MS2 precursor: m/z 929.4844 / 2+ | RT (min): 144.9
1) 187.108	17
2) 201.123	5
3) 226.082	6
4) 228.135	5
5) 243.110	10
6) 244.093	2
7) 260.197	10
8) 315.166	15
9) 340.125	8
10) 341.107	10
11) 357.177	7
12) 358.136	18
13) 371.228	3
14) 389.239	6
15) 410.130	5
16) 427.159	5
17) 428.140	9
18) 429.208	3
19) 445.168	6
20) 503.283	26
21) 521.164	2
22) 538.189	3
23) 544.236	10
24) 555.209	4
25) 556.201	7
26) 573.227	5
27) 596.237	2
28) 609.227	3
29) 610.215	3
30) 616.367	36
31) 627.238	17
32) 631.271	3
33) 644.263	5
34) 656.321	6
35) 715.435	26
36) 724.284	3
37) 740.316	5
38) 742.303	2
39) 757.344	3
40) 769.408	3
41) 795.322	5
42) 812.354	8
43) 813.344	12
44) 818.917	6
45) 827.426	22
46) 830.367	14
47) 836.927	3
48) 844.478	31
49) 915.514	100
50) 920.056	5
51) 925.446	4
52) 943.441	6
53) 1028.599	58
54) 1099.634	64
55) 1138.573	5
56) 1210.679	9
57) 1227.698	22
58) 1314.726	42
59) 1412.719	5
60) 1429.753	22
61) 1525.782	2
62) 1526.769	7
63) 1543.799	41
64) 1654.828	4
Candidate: SVQNDSQAIAEVLNQ(+0.98)LK [0.95]
Mods: deamidation on Q15
Chemical formula: C78H132N22O30
Theoretical neutral mass: 1856.9480 Da
Mass error: +3.4 ppm
Explained intensity: 81%
From protein: Desmoplakin (DSP, P15924)
Location: 711-727
Protein's organism: Homo sapiens
Observed mass: 1856.954 Da
Stretches of unproven order: S1-V2, L16-K17
Fragment matches: 915.51 -> y_8; 1099.63 -> y_10; 1028.60 -> y_9; 1314.73 -> y_12; 1543.80 -> y_14; 616.37 -> y_5; 844.48 -> y_7; 503.28 -> y_4; 715.44 -> y_6; 1227.70 -> y_11; 1429.75 -> y_13; 827.43 -> y_15-H2O++; 358.14 -> internal QND; 187.11 -> b_2; 315.17 -> b_3; 830.37 -> b_8; 813.34 -> b_8-NH3; 260.20 -> y_2; 243.11 -> internal QN; 544.24 -> b_5; 812.35 -> b_8-H2O; 357.18 -> internal LNQ(+0.98); 1526.77 -> y_14-NH3; 389.24 -> y_3; 943.44 -> b_9; 445.17 -> internal QNDS; 1412.72 -> y_13-NH3; 228.14 -> internal VQ; 1654.83 -> y_15-NH3; 925.45 -> b_9-H2O; 429.21 -> b_4; 631.27 -> b_6; 371.23 -> y_3-H2O; 1525.78 -> y_14-H2O; 742.30 -> b_7-NH3; 244.09 -> internal NQ(+0.98)

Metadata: Biological source: Homo sapiens. Recorded for this sample: run type: fraction series; material: cell lysate tryptic digest; method: 2D SCX-RP UHPLC-MS/MS, long gradients; fraction: SCX 10 mM salt step. Proteins were cut into peptides with trypsin. Peptide fragmentation: HCD.